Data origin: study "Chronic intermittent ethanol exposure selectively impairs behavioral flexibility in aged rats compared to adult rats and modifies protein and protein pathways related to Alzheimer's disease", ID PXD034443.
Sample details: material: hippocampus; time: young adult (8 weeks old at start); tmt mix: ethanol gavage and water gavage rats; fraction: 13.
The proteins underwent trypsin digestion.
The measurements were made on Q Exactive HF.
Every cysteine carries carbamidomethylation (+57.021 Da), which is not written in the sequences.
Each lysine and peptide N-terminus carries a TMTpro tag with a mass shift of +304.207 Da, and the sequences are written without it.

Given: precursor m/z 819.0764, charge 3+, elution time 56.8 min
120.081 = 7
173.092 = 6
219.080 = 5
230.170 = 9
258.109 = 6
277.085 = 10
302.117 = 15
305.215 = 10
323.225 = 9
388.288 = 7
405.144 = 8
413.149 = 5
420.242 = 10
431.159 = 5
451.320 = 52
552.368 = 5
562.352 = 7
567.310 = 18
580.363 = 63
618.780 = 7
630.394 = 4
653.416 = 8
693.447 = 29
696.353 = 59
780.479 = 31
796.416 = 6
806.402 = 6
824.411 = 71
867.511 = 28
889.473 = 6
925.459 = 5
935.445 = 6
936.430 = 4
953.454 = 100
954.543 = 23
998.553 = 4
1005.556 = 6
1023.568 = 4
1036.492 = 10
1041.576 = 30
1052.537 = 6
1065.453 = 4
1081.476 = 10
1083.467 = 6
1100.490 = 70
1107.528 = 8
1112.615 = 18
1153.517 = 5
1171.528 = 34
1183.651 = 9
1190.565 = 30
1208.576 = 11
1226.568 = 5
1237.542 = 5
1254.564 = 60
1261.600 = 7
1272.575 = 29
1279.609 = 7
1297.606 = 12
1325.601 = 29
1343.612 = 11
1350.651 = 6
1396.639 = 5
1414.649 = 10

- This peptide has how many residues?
  The peptide has 17 residues.

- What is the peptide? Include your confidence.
  DFEQEM[Oxidation]ATAASSSSLEK
Assignment confidence: secure, 99%

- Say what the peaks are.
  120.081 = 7 imm F
173.092 = 6 int. AT
219.080 = 5 int. M[Oxidation]A
230.170 = 9 unassigned
258.109 = 6 int. EQ
277.085 = 10 int. EM[Oxidation]
302.117 = 15 unassigned
305.215 = 10 whole tag
323.225 = 9 unassigned
388.288 = 7 unassigned
405.144 = 8 int. QEM[Oxidation]
413.149 = 5 unassigned
420.242 = 10 b1
431.159 = 5 unassigned
451.320 = 52 y1
552.368 = 5 unassigned
562.352 = 7 y2-H2O
567.310 = 18 b2
580.363 = 63 y2
618.780 = 7 unassigned
630.394 = 4 unassigned
653.416 = 8 unassigned
693.447 = 29 y3
696.353 = 59 b3
780.479 = 31 y4
796.416 = 6 a4
806.402 = 6 b4-H2O
824.411 = 71 b4
867.511 = 28 y5
889.473 = 6 unassigned
925.459 = 5 a5
935.445 = 6 b5-H2O
936.430 = 4 b5-NH3
953.454 = 100 b5
954.543 = 23 y6
998.553 = 4 unassigned
1005.556 = 6 unassigned
1023.568 = 4 y7-H2O
1036.492 = 10 b6-CH4SO
1041.576 = 30 y7
1052.537 = 6 unassigned
1065.453 = 4 unassigned
1081.476 = 10 unassigned
1083.467 = 6 b6-NH3
1100.490 = 70 b6
1107.528 = 8 b7-CH4SO
1112.615 = 18 y8
1153.517 = 5 b7-H2O
1171.528 = 34 b7
1183.651 = 9 y9
1190.565 = 30 unassigned
1208.576 = 11 b8-CH4SO
1226.568 = 5 unassigned
1237.542 = 5 unassigned
1254.564 = 60 b8-H2O
1261.600 = 7 unassigned
1272.575 = 29 b8
1279.609 = 7 b9-CH4SO
1297.606 = 12 unassigned
1325.601 = 29 b9-H2O
1343.612 = 11 b9
1350.651 = 6 b10-CH4SO
1396.639 = 5 b10-H2O
1414.649 = 10 b10

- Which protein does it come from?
  Actin, cytoplasmic 2 (Actg1, P63259), residues 222 to 238 (not unique: other genes encoding it, 4).

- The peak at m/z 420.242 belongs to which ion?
  Peak m/z 420.242 -> b1: the first residue (D), charge 1+.

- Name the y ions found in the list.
  y1, y2, y3, y4, y5, y6, y7, y8 and y9.

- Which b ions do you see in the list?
  b1, b2, b3, b4, b5, b6, b7, b8, b9 and b10.